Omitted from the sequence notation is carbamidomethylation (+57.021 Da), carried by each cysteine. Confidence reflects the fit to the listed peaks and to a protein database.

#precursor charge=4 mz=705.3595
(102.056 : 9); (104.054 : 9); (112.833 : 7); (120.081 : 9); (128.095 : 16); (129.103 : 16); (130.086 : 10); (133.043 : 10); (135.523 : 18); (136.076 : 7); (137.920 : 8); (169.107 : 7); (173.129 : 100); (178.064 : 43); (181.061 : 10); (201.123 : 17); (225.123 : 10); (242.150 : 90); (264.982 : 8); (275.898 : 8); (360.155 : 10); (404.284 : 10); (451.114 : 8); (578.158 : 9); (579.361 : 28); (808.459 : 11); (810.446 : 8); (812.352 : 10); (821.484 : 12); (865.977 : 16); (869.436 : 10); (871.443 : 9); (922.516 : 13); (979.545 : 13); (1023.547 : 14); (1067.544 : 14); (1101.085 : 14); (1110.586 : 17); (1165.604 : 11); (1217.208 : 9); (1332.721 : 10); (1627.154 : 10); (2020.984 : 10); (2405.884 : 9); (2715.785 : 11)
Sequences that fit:
* CQSLEENNLSLRHTLSDLEYRLK - 90%
Modified residues: only the fixed ones; Chemical formula: C119H196N36O41S; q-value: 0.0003; Organism: Mus musculus; Measured neutral mass: 2817.409 Da; Order not fixed by the main ion series: C1-L4, E6-N7, S10-L15, S16-D17, L18-E19, Y20-K23
Identified fragments:
102.06 → imm(E)
129.10 → y(1)-H2O
130.09 → y(1)-NH3
133.04 → a(1)
136.08 → imm(Y)
579.36 → y(4)
821.48 → y(6)
865.98 → y(14)(2+)
922.52 → y(15)(2+)
979.55 → y(16)(2+)
1023.55 → y(8)
1101.09 → y(18)(2+)
1165.60 → y(19)(2+)

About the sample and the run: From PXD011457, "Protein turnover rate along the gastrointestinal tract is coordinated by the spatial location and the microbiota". Sample species: Mus musculus. Conditions of this sample: fraction: SAX fraction pH 3. Enzyme: trypsin. Fragmentation by HCD.